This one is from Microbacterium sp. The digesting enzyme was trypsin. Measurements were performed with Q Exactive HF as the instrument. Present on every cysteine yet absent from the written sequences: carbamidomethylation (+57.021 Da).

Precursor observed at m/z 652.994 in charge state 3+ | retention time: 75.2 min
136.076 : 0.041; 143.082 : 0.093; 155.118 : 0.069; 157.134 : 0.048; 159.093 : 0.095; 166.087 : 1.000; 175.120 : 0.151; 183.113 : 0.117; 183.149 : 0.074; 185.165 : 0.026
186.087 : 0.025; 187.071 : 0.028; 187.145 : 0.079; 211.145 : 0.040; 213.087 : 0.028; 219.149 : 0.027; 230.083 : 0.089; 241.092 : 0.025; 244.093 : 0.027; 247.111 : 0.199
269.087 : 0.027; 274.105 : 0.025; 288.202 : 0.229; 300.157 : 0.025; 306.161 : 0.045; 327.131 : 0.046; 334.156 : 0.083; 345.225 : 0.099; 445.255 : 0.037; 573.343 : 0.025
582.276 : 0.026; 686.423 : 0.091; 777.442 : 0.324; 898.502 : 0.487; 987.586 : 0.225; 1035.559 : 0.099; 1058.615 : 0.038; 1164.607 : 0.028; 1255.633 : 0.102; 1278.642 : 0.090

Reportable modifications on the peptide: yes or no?
Yes, the peptide bears oxidation on M2.

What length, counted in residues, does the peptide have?
The peptide is 16 residues long.

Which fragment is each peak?
175.120 y1; 288.202 y2; 345.225 y3; 573.343 y5; 686.423 y6; 898.502 y8; 1035.559 y9; 1164.607 y10; 1278.642 y11; 247.111 b2; 183.113 b2-CH4SO; 300.157 int EGI; 159.093 Imm-W

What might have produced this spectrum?
VM[+15.9949]WFVNEHPDLVEGIR
ID confidence: 0.99

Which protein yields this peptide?
3-hydroxyisobutyryl-CoA hydrolase (MLI01_23410, A0A4Y4B730, Microbacterium maritypicum), residues 300 to 315; the same sequence is also encoded elsewhere (other genes: 2).